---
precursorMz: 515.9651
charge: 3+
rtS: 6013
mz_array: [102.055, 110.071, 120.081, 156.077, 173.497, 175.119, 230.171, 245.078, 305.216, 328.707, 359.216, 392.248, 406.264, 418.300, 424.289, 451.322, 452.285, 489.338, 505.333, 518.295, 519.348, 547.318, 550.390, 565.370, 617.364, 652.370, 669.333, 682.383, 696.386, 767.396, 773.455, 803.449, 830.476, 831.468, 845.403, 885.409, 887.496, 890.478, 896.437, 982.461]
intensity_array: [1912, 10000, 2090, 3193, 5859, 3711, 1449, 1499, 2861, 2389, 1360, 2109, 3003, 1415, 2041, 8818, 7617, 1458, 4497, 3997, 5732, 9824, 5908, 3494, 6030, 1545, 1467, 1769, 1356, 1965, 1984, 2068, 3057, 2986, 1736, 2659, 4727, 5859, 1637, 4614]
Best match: [TMTpro]-SLM[Oxidation]DEVVK[TMTpro] at M+1
Confidence: strong, 90%
Other possibilities: [TMTpro]-TLHSC[Carbamidomethyl]LELLR [very weak, 10%]
More than one sequence is compatible with the scan.
Mods: a TMTpro tag on the N-terminus, oxidation on M3 and a TMTpro tag on K8
Elemental formula: C55[13C]14H119N11[15N]4O21S
Monoisotopic mass: 1543.8777 Da
Share of listed intensity explained: 22%
Measured neutral mass: 1544.873 Da (M+1 peak)
Stretches of unproven order: none
Peak identities (best match):
imm. E 102.055
whole tag 305.216
b1+ 392.248
y1+ 451.322
b2+ 505.333
y2+ 550.390
b3+ 652.370
b4+ 767.396
b5+ 896.437
Another precursor seems to contribute: [TMTpro]-AGNLGGGVVTIER, charge 3, m/z 516.30; its peaks: y1+ 175.119, y4+ 518.295, b3+ 547.318, y5+ 617.364, y7+ 773.455, y8+ 830.476, b7+ 831.468, y9+ 887.496

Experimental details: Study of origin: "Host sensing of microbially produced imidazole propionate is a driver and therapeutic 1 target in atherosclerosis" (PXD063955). Sampled organism(s): Mus musculus. Peptides were generated by digestion with trypsin. For these measurements the instrument was Orbitrap Fusion and fragmentation was done by HCD.